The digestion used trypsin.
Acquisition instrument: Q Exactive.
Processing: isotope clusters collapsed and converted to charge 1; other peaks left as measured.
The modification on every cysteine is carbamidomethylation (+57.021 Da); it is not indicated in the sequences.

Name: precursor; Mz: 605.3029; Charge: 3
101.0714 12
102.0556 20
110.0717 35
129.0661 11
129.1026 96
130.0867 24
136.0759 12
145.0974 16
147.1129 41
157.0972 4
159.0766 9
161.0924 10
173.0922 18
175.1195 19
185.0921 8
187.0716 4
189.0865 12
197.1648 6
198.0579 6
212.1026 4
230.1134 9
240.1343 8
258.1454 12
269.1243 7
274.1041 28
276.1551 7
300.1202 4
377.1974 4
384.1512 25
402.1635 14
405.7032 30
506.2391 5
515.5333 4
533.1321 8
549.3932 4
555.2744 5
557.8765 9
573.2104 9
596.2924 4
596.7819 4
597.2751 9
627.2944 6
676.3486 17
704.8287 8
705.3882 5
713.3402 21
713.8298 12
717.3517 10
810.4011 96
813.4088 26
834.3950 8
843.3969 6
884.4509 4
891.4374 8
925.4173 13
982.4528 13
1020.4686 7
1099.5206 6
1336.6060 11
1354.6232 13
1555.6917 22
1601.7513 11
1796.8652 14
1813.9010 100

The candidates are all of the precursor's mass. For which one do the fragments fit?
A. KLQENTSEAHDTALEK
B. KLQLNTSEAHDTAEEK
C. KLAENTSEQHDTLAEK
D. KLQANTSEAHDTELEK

The answer is A, KLQENTSEAHDTALEK.

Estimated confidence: almost certain
Labelled peaks: 101.0714 = Q immonium | 102.0556 = E immonium | 110.0717 = H immonium | 129.1026 = y1-H2O+ | 130.0867 = y1-NH3+ | 147.1129 = y1+ | 258.1454 = y2-H2O+ | 276.1551 = y2+ | 627.2944 = b11++ | 676.3486 = y6+ | 704.8287 = b13-NH3++ | 713.3402 = b13++ | 713.8298 = y13-H2O++ | 813.4088 = y7+ | 834.3950 = b15++ | 843.3969 = y15++ | 884.4509 = y8+ | 1336.6060 = b12-H2O+ | 1354.6232 = b12+ | 1555.6917 = y14-NH3+ | 1813.9010 = p+